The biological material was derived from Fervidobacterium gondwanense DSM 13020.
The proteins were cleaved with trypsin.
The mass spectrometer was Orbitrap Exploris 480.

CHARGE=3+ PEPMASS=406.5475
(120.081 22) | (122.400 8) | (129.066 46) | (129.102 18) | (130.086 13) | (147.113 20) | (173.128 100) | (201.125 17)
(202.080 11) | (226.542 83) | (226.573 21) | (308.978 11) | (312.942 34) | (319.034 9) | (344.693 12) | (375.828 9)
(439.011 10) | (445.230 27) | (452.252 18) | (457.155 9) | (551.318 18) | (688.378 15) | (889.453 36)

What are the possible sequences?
{"GASINSHVGTFK": 0.99}

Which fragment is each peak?
120.081 -> imm. F | 129.066 -> b2 | 129.102 -> y1-H2O | 130.086 -> y1-NH3 | 147.113 -> y1 | 173.128 -> int(SI-CO) | 201.125 -> int(SI) | 344.693 -> y6^2 | 445.230 -> y8^2 | 452.252 -> y4 | 551.318 -> y5 | 688.378 -> y6 | 889.453 -> y8

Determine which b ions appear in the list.
b2.

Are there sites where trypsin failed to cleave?
Count: 0.